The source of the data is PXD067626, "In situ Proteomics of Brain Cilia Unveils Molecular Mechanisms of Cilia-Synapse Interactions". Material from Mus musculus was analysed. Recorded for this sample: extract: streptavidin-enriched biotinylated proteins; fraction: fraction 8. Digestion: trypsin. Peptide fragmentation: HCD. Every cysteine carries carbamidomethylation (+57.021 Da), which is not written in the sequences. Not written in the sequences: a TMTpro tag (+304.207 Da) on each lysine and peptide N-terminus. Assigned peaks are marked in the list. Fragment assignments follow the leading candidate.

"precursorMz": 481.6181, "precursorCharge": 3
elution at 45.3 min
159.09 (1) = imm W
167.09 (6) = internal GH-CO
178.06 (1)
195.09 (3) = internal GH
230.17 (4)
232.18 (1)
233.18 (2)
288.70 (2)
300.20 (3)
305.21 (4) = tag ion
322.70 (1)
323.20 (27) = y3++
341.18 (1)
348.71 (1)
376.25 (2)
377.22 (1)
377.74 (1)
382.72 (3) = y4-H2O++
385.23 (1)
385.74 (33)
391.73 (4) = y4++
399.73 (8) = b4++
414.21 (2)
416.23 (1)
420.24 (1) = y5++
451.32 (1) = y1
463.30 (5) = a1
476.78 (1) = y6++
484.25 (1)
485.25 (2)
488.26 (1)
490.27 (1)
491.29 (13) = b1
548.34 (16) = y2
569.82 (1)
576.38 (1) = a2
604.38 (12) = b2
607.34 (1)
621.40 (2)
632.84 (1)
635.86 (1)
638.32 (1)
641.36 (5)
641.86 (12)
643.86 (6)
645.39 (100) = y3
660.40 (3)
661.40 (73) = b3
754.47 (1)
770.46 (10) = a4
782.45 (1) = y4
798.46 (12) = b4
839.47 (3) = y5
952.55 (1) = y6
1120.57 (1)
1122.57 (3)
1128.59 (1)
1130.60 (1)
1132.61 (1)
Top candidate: WLGHPD[Dehydrated]K
Est. probability: 90%
Theoretical neutral mass: 1441.8327 Da | Precursor mass error: -0.2 ppm | Explained intensity: 75% | Cleavages seen: 6 of 6 | Source protein: Myelin proteolipid protein (Plp1, P60202) | Residues: 145-151 | Protein's organism: Mus musculus | Precursor neutral mass: 1441.832 Da